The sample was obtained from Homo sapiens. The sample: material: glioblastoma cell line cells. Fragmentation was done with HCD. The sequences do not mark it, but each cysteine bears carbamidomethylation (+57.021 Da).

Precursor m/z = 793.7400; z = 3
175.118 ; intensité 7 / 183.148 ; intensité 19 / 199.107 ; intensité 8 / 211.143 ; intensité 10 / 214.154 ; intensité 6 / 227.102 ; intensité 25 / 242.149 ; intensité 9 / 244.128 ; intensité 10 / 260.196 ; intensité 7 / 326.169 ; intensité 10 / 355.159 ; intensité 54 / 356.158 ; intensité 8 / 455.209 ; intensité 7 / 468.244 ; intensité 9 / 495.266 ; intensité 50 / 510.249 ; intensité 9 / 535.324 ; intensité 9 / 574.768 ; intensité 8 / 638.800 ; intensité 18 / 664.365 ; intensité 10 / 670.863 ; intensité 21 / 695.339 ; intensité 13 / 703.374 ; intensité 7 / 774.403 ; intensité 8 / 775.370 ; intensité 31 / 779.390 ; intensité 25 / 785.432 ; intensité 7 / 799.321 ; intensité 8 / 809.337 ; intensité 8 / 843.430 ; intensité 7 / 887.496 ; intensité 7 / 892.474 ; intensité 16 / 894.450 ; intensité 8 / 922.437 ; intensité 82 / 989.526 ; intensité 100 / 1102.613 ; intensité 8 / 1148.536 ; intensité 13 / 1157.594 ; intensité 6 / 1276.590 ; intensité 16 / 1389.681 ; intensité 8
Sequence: INDRFEFPEQLPLDEFLQK via the M+1 peak
P(correct): 90%
Theoretical neutral mass: 2377.1954 Da
Matched intensity: 84%
Protein: Ubiquitin carboxyl-terminal hydrolase 7 (USP7, Q93009)
Protein positions: 421-439
Species: Homo sapiens
Matched peaks:
175.118 ; intensité 7 ? / 183.148 ; intensité 19 int. LP-CO / 199.107 ; intensité 8 int. PE-CO / 211.143 ; intensité 10 int. LP / 214.154 ; intensité 6 int. QL-CO / 227.102 ; intensité 25 int. PE / 242.149 ; intensité 9 int. QL / 244.128 ; intensité 10 ? / 260.196 ; intensité 7 ? / 326.169 ; intensité 10 int. PLD / 355.159 ; intensité 54 int. PEQ / 356.158 ; intensité 8 ? / 455.209 ; intensité 7 int. PLDE / 468.244 ; intensité 9 int. PEQL / 495.266 ; intensité 50 y8²⁺ / 510.249 ; intensité 9 b8²⁺ / 535.324 ; intensité 9 y4 / 574.768 ; intensité 8 b9²⁺ / 638.800 ; intensité 18 b10²⁺ / 664.365 ; intensité 10 y5 / 670.863 ; intensité 21 ? / 695.339 ; intensité 13 b11²⁺ / 703.374 ; intensité 7 ? / 774.403 ; intensité 8 ? / 775.370 ; intensité 31 b6 / 779.390 ; intensité 25 y6 / 785.432 ; intensité 7 ? / 799.321 ; intensité 8 ? / 809.337 ; intensité 8 ? / 843.430 ; intensité 7 ? / 887.496 ; intensité 7 ? / 892.474 ; intensité 16 y7 / 894.450 ; intensité 8 a7 / 922.437 ; intensité 82 b7 / 989.526 ; intensité 100 y8 / 1102.613 ; intensité 8 y9 / 1148.536 ; intensité 13 b9 / 1157.594 ; intensité 6 ? / 1276.590 ; intensité 16 b10 / 1389.681 ; intensité 8 b11